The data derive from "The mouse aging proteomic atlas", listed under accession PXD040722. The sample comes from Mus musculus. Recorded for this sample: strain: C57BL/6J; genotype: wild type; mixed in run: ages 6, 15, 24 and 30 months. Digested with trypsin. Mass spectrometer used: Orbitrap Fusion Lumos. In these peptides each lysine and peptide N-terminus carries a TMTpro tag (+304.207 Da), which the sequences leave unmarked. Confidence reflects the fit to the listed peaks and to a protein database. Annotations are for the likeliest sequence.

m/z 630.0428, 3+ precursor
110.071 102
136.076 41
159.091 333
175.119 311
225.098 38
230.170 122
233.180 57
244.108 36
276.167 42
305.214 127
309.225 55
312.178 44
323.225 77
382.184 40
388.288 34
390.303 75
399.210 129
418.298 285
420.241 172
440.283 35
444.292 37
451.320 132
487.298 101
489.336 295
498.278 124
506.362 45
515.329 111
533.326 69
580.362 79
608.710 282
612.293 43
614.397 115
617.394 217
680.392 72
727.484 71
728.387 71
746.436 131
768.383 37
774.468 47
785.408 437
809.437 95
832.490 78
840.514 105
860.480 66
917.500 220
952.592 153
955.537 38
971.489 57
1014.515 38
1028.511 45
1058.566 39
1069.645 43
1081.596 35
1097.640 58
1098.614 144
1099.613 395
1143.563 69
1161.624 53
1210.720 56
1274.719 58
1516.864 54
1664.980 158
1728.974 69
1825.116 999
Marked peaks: 175.119 y(1) +R, 444.292 y(4) +AVV, 515.329 y(5) +A, 614.397 y(6) +V, 727.484 y(7) +L, 952.592 y(9) +PQ, 323.225 b(3) 2+ +RAL, 1274.719 b(9), 774.468 b(4)-H2O, 1097.640 b(8)-CH4SO, 1210.720 b(9)-CH4SO, 608.710 prec-CH4SO 3+, 305.214 cleaved tag
Plausible peptides:
- RALM[Oxidation]GSPQLVAAVVR, 0.90
Modified residues: oxidation on M4
Calculated monoisotopic mass: 1887.1049 Da
Mass error: +0.9 ppm
Explained intensity: 19%
Bond coverage: 7 of 14
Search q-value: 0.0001
Protein's organism: Mus musculus
Precursor neutral mass: 1887.107 Da